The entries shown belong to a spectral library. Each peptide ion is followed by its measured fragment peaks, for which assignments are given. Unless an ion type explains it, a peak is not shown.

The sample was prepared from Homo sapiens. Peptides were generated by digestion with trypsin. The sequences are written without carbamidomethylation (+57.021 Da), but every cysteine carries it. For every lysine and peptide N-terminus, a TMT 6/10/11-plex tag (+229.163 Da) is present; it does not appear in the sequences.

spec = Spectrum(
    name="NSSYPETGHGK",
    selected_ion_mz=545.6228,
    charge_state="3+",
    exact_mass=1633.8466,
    peak_mz=np.array([110.072, 136.076, 167.093, 195.089, 199.108, 227.102, 230.170, 285.681, 310.140, 314.192, 316.221, 328.151, 344.214, 364.714, 376.276, 403.252, 413.234, 431.245, 433.297, 490.281, 500.266, 518.277, 570.356, 627.376, 653.346, 663.330, 681.340, 728.422, 839.450, 857.470, 907.430, 954.517, 1008.487, 1065.505]),
    h=np.array([79, 30, 9, 9, 10, 17, 47, 18, 6, 2, 1, 2, 9, 3, 20, 5, 2, 15, 100, 12, 17, 57, 18, 19, 34, 14, 64, 10, 2, 2, 11, 6, 5, 9]),
    assignment=["Imm-H", "Imm-Y", "GH-28 internal", "GH internal", "PE-28 internal", "PE internal", "tag ion", "y3^2", "PET-18 internal", "y4^2", "a1", "PET internal", "b1", "y5^2", "y1", "a2", "b2-18", "b2", "y2", "a3", "b3-18", "b3", "y3", "y4", "a4", "b4-18", "b4", "y5", "y6-18", "y6", "b6", "y7", "b7", "b8"]
)
Estimated confidence: 99%